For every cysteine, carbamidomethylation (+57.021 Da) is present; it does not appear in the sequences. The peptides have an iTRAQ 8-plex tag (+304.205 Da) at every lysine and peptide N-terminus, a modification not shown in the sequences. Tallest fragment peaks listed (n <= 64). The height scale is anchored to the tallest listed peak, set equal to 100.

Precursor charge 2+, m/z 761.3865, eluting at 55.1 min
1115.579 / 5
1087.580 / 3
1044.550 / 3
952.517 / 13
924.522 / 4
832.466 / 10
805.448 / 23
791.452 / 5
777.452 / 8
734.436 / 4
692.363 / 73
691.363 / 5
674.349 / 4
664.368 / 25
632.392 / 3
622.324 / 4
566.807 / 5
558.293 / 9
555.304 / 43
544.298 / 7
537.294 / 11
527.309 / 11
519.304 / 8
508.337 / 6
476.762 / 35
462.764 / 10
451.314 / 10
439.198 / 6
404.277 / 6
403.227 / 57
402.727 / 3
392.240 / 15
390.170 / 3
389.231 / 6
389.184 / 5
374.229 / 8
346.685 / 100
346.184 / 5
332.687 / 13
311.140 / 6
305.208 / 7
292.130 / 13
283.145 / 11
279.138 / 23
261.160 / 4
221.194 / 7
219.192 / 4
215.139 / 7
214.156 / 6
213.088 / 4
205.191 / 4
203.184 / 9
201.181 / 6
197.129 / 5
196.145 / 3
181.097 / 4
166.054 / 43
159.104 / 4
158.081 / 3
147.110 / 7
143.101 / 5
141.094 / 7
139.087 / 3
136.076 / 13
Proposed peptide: SYHIFYQIM(ox), near certain
Modified residues: oxidation on M9; Theoretical neutral mass: 1520.7640 Da; Precursor mass error: -3.7 ppm; Matched intensity: 61%; Bond coverage: 8 of 8; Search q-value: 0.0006; Precursor neutral mass: 1520.758 Da; Peptide ends: one end was not made by the enzyme
Marked peaks: 136.076: imm(Y); 166.054: y1; 215.139: y2-CH4SO; 261.160: internal IF; 279.138: y2; 283.145: internal FY-CO; 292.130: internal YQ; 311.140: internal FY; 389.184: y3-H2O; 390.170: y3-NH3; 392.240: b1; 403.227: b4²⁺; 439.198: internal FYQ; 476.762: b5²⁺; 527.309: a2; 537.294: b2-H2O; 555.304: b2; 558.293: b6²⁺; 622.324: b7²⁺; 664.368: a3; 674.349: b3-H2O; 692.363: b3; 777.452: a4; 805.448: b4; 924.522: a5; 952.517: b5; 1087.580: a6; 1115.579: b6

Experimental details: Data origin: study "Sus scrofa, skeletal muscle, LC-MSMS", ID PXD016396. Sample origin: Sus scrofa domesticus. Recorded for this sample: run type: fraction series; strain: Duroc x Landrace x Large White crossbred; material: longissimus dorsi skeletal muscle; multiplexed diets: control (1.31% lysine), lysine deficiency (0.83% lysine), lysine rescue, pooled reference; fraction: 8. Proteolysis was carried out with trypsin. Instrument and fragmentation method: Orbitrap Fusion, HCD.